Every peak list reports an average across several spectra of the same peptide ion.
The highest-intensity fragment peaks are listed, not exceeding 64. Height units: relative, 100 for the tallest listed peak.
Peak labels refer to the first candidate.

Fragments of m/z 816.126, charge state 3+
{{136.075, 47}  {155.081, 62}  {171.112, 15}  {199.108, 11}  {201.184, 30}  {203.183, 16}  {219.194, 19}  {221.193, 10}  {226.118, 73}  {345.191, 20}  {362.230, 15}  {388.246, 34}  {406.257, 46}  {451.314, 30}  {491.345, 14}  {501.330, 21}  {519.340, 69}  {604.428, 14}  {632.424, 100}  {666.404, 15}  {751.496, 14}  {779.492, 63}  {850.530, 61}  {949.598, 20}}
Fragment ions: 451.314 -> y1 +K(+304.21), 666.404 -> y3 +SQ, 406.257 -> b1 +(+304.21)-T, 519.340 -> b2 +I, 632.424 -> b3 +L, 779.492 -> b4 +F, 850.530 -> b5 +A, 949.598 -> b6 +V, 501.330 -> b2-18, 491.345 -> a2, 604.428 -> a3, 751.496 -> a4, 155.081 -> internal PG, 171.112 -> internal AV, 199.108 -> internal TP, 226.118 -> internal PGA
Best hit: (+304.21)-TILFAVPGAFTPTC(+57.02)SQK(+304.21) (confidence 99%)
Share of listed intensity explained: 77% | Cleavages seen: 8 of 16 | Protein: Peroxiredoxin-2E, chloroplastic (PRXIIE, Q949U7) | Protein positions: 108-124 | Order not shown by the fragments: P7-C14, S15-Q16

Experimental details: Organism(s): Arabidopsis thaliana. Fragmentation = HCD.